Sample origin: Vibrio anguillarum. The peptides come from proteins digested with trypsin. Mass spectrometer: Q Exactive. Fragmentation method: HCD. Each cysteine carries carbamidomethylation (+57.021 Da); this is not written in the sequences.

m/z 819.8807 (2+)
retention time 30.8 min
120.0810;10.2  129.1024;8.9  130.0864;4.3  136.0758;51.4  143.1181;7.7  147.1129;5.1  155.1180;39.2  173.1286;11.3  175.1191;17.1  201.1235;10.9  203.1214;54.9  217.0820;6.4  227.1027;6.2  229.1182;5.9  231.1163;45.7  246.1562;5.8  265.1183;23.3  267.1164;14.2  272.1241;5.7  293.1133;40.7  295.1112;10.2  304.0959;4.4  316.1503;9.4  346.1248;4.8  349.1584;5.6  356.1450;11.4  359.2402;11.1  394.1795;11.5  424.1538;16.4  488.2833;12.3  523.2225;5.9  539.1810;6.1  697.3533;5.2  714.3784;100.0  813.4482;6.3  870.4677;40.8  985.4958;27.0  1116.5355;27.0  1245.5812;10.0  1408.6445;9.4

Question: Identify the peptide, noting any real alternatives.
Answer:
1. VMYEMDGVPEELAR [99%]

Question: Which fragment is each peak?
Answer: 136.0758 is Imm-Y, 175.1191 is y1, 203.1214 is a2, 227.1027 is PE internal, 231.1163 is b2, 246.1562 is y2, 265.1183 is YE-CO internal, 267.1164 is MY-CO internal, 272.1241 is DGV internal, 293.1133 is YE internal, 295.1112 is MY internal, 304.0959 is MDG internal, 356.1450 is PEE internal, 359.2402 is y3, 394.1795 is b3, 424.1538 is MYE internal, 488.2833 is y4, 523.2225 is b4, 539.1810 is YEMD internal, 697.3533 is y6-NH3, 714.3784 is y6, 813.4482 is y7, 870.4677 is y8, 985.4958 is y9, 1116.5355 is y10, 1245.5812 is y11, 1408.6445 is y12

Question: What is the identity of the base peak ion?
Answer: What appears at m/z 714.3784 is y6, namely the last 6 residues (PEELAR), charge 1+.